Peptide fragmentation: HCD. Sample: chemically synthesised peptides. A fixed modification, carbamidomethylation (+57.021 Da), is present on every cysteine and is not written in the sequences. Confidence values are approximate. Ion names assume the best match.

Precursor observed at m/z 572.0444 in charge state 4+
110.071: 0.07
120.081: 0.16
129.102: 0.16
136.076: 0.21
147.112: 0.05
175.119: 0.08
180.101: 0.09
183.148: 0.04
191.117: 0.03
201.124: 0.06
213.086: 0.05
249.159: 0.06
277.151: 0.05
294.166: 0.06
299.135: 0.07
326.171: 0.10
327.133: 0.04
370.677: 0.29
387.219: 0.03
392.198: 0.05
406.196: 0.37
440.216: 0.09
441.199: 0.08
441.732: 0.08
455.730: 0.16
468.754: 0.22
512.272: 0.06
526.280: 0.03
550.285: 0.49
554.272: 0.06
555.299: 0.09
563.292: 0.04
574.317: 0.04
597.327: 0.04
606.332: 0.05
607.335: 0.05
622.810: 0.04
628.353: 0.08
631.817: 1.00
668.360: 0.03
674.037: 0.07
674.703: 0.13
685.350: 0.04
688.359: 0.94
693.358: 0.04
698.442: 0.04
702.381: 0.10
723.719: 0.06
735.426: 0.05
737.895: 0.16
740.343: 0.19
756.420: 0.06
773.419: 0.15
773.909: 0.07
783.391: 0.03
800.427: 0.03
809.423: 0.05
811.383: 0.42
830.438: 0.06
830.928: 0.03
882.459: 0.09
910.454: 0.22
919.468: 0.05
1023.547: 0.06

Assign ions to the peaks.
175.119 -> y1+ | 387.219 -> y7++ | 468.754 -> y8++ | 550.285 -> y9++ | 631.817 -> y10++ | 688.359 -> y11++ | 737.895 -> y12++ | 830.928 -> y14++ | 294.166 -> b2+ | 740.343 -> b6+ | 370.677 -> b6++ | 811.383 -> b7+ | 406.196 -> b7++ | 910.454 -> b8+ | 455.730 -> b8++ | 512.272 -> b9++ | 628.353 -> y6-NH3+ | 919.468 -> y8-NH3+ | 622.810 -> y10-H2O++ | 783.391 -> a7+ | 882.459 -> a8+ | 327.133 -> int YY | 440.216 -> int LYY | 110.071 -> imm H | 120.081 -> imm F | 136.076 -> imm Y

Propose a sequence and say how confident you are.
HRPSFDAVLYYYQSGGRLR [99%]

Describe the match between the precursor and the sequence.
The theoretical m/z is 572.0448, which gives an error of -0.7 ppm.

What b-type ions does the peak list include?
b2, b6, b7, b8 and b9.

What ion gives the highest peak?
The signal at m/z 631.817 corresponds to y10++, namely the last 10 residues (YYYQSGGRLR), charge 2+.

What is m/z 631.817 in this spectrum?
The ion y10++ accounts for m/z 631.817: the last 10 residues (YYYQSGGRLR), charge 2+.